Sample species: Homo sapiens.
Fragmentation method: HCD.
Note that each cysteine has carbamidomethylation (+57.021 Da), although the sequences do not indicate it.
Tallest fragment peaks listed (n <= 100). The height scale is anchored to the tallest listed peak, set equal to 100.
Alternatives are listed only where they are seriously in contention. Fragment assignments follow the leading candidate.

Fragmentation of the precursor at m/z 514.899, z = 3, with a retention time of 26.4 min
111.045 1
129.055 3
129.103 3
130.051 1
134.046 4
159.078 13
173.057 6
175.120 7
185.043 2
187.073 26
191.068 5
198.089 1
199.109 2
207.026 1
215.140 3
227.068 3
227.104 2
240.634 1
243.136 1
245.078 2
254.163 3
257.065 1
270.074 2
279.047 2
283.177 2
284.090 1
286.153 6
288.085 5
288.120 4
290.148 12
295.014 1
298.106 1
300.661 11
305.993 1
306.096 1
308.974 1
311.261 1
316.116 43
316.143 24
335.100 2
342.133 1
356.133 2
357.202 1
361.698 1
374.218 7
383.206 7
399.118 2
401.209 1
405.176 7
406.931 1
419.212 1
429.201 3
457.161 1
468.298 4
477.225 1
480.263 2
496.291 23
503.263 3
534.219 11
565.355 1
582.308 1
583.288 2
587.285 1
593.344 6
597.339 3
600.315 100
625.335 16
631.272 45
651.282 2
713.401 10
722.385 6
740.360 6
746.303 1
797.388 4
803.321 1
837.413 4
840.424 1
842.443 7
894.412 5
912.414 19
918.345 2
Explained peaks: y1 175.120, y2 290.148, y3 405.176, y4 534.219, y5 631.272, y5++ 316.143, y6 746.303, y7 803.321, y8 918.345, b2 286.153, b3 383.206, b4 496.291, b5 625.335, b6 740.360, b7 797.388, b8 912.414, a4 468.298, a5 597.339, internal-DGD 288.085, internal-DPE 342.133, internal-DPED 457.161
Putative peptide: REPLEDGDPEDDR
How sure: 0.99
PTMs: none | Theoretical neutral mass: 1541.6594 Da | Bond coverage: 11 of 12 | Source protein: Periodic tryptophan protein 1 homolog (PWP1, Q13610) | Location: 73-85 | Precursor neutral mass: 1541.675 Da | Order not fixed by the main ion series: R1-E2